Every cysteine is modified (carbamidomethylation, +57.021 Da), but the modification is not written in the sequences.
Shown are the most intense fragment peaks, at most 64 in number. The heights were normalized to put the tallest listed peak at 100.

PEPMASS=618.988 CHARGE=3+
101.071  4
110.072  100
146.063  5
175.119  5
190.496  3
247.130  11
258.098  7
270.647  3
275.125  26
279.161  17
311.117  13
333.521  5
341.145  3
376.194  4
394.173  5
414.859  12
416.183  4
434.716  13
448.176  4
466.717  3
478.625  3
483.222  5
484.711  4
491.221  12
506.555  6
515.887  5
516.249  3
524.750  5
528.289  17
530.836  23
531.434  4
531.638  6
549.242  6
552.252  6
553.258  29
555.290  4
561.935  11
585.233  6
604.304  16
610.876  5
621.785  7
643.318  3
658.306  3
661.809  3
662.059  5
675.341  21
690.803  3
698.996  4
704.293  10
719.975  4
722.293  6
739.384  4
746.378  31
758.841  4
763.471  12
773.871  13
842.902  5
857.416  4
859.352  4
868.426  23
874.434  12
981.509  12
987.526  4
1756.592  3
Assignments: 175.119 is y1 +R; 376.194 is y3 +SN; 491.221 is y4 +D; 604.304 is y5 +I; 675.341 is y6 +A; 746.378 is y7 +A; 874.434 is y8 +Q; 987.526 is y9 +L; 528.289 is b5; 739.384 is b7 +PN; 868.426 is b8 +E; 434.716 is b8++; 981.509 is b9 +L; 555.290 is b10++ +Q; 857.416 is y8-NH3; 341.145 is PNE internal; 101.071 is Imm-Q
Peptide matches:
* RGLSNPNELQAAIDSNR 0.99
Modifications: none
Formula: C75H127N27O28
Monoisotopic mass: 1853.9344 Da
Matched intensity: 30%
Protein: AT-rich interactive domain-containing protein 3A (ARID3A, Q99856)
Position in protein: 330-346

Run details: Biological source: Homo sapiens. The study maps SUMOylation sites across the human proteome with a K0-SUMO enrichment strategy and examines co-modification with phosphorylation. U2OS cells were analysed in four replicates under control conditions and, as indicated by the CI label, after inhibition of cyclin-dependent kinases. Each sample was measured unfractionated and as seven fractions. Experimental condition: strain: U2OS; material: cells; extract: SUMO-modified peptides enriched; method: Q Exactive HF, fractionated; fraction: fraction 4. Proteins were digested with trypsin. For these spectra the fragmentation method was HCD.